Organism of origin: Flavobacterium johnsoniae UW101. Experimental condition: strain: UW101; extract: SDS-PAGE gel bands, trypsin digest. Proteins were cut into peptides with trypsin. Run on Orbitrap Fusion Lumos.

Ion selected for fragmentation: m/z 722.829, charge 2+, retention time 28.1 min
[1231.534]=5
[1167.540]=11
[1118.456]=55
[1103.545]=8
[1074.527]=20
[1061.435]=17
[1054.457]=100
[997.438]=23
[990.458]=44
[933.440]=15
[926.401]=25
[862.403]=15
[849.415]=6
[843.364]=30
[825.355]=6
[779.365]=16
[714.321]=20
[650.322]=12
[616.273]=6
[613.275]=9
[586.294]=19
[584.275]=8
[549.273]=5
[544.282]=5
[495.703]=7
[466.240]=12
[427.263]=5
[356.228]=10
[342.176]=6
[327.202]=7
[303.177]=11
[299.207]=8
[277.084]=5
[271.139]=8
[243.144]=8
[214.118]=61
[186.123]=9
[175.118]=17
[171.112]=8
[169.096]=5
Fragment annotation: 175.118 -> y1 +R, 303.177 -> y2 +Q, 466.240 -> y3 +Y, 613.275 -> y4 +M(ox), 714.321 -> y5 +T, 843.364 -> y6 +E, 495.703 -> y7^2+ +M(ox), 1061.435 -> y8 +A, 1118.456 -> y9 +G, 1231.534 -> y10 +L, 616.273 -> y10^2+, 214.118 -> b3 +GGV, 327.202 -> b4 +L, 549.273 -> y4-CH4SO, 650.322 -> y5-CH4SO, 779.365 -> y6-CH4SO, 825.355 -> y6-H2O, 926.401 -> y7-CH4SO, 997.438 -> y8-CH4SO, 1054.457 -> y9-CH4SO, 1167.540 -> y10-CH4SO, 584.275 -> y10-CH4SO^2+, 186.123 -> a3, 299.207 -> a4, 171.112 -> LG internal, 277.084 -> M(ox)E internal
Putative peptide: GGVLGAM(ox)ETM(ox)YQR - 99%
Modifications: oxidation on M7 and oxidation on M10
Chemical formula: C59H97N17O21S2
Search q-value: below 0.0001
Protein's organism: Flavobacterium johnsoniae
Neutral mass: 1443.643 Da
Residues whose order the peaks leave open: G1-V3